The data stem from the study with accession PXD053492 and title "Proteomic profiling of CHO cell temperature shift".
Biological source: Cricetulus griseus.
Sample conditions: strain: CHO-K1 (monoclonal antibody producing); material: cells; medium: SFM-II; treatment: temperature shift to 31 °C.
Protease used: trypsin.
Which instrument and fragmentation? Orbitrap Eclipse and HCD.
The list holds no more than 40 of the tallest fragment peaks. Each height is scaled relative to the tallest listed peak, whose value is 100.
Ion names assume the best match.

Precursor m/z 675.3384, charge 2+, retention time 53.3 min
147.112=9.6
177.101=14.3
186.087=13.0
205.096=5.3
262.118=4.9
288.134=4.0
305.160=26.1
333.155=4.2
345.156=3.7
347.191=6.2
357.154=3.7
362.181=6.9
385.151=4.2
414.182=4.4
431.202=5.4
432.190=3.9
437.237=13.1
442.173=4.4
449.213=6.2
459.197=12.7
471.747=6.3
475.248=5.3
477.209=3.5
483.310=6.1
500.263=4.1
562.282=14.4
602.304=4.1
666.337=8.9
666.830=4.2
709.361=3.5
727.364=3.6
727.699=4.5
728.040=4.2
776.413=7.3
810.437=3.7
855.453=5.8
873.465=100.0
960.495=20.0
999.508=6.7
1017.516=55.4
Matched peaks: 147.112 = y1+ | 177.101 = internal GF-CO | 186.087 = b3+ | 205.096 = internal GF | 262.118 = internal GGF | 305.160 = a4+ | 333.155 = b4+ | 347.191 = y3+ | 437.237 = y8++ | 449.213 = a6+ | 459.197 = b6-H2O+ | 471.747 = y9-H2O++ | 475.248 = y4+ | 477.209 = b6+ | 562.282 = y5+ | 602.304 = y12-H2O++ | 666.337 = prec-H2O++ | 776.413 = y7+ | 855.453 = y8-H2O+ | 873.465 = y8+ | 960.495 = y9+ | 999.508 = y10-H2O+ | 1017.516 = y10+
What it could be:
#1 AGGFGSPTLSQAEK - 0.99
Elemental formula: C58H92N16O21
Explained intensity: 83%
Cleavages seen: 9 of 13
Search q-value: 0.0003
From protein: Replication protein A 32 kDa subunit (Rpa2, A0A8C2LPI9)
Taxon: Cricetulus griseus
Peptide ends: one end was not made by the enzyme
Stretches of unproven order: A1-G3, T8-L9, A12-E13